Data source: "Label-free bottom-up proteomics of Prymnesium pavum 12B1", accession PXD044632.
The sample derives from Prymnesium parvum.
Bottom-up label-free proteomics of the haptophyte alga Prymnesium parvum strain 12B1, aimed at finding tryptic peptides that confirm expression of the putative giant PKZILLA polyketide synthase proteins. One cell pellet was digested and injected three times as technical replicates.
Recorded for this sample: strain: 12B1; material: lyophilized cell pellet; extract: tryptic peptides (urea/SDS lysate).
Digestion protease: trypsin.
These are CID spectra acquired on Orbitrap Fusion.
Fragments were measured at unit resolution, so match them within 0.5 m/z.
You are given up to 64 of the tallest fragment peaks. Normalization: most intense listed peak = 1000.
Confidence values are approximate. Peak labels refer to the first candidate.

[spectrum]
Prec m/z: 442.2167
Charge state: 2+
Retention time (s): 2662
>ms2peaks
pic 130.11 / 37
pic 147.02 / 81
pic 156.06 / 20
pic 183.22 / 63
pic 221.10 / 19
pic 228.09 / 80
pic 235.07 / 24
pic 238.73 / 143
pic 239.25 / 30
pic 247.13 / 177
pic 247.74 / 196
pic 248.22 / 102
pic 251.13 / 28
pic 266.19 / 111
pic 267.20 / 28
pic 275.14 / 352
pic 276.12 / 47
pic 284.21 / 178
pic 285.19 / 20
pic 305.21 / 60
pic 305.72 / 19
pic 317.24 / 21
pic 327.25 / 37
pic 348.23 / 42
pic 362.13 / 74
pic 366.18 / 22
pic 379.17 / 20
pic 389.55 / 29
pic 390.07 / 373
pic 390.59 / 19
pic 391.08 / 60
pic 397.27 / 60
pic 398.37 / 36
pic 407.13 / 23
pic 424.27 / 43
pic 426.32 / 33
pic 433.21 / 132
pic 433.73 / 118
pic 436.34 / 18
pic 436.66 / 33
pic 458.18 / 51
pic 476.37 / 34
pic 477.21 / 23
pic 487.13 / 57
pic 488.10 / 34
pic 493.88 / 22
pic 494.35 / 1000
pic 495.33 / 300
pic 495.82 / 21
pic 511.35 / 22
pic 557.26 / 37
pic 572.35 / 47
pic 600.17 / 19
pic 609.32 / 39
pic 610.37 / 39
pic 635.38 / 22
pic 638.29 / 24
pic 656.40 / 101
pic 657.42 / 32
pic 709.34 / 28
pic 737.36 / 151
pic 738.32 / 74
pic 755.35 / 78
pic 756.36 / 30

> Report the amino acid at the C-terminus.
K, that is, lysine.

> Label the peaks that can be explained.
| m/z | ion |
|---|---|
| 147.02 | y(1) |
| 284.21 | y(2) |
| 397.27 | y(3) |
| 494.35 | y(4) |
| 247.74 | y(4)(2+) |
| 609.32 | y(5) |
| 275.14 | b(2) |
| 390.07 | b(3) |
| 487.13 | b(4) |
| 737.36 | b(6) |
| 130.11 | y(1)-NH3 |
| 266.19 | y(2)-H2O |
| 755.35 | y(6)-NH3 |
| 247.13 | a(2) |
| 362.13 | a(3) |
| 709.34 | a(6) |
| 433.21 | precursor-H2O(2+) |
| 495.33 | y(4) 13C |
| 738.32 | b(6) 13C |
| 756.36 | y(6)-NH3 13C |

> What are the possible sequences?
  (pyro)-QYDPIHK	near certain, 99%

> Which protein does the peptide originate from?
ATP synthase subunit beta (AB1Y20_021215, A0AB34JI36), residues 138 to 144.

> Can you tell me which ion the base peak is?
What appears at m/z 494.35 is y(4), namely the last 4 residues (PIHK), charge 1+.

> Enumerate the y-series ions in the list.
y1, y2, y3, y4 and y5.